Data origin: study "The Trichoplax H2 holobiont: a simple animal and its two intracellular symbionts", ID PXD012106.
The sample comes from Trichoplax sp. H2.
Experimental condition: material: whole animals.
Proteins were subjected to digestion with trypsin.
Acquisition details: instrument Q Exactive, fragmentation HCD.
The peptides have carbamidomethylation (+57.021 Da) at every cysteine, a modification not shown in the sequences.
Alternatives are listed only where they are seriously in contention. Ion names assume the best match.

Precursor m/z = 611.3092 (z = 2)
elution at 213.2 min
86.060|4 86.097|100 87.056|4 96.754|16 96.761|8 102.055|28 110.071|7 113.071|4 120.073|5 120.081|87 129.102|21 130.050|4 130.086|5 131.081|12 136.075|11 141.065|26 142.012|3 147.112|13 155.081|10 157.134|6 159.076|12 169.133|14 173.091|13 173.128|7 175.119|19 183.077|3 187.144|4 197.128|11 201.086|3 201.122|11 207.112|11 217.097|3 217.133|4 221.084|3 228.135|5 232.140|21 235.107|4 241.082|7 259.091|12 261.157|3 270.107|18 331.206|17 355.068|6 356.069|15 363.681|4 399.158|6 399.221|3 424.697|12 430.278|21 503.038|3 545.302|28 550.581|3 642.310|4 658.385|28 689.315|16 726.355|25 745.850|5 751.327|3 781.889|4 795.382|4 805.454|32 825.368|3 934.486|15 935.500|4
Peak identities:
ion	m/z
y1	175.119
y2	232.140
y3	331.206
y4	430.278
y5	545.302
y6	658.385
y7	805.454
y8	934.486
b2	159.076
b2-H2O	141.065
b3-H2O	270.107
a2	131.081
EE-H2O internal	241.082
EE internal	259.091
FL internal	261.157
Imm-L/I	86.097
Imm-E	102.055
Imm-F	120.081
Matches:
1) GTEEFLDVVGR (99%)
Chemical formula: C53H84N14O19
Calculated mass: 1220.6037 Da
Explained intensity: 59%
Bonds covered: 9 of 10
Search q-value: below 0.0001
Protein match: 2-amino-3-ketobutyrate coenzyme A ligase, mitochondrial (TRIADDRAFT_19375, B3RKQ9)
Location: 212-222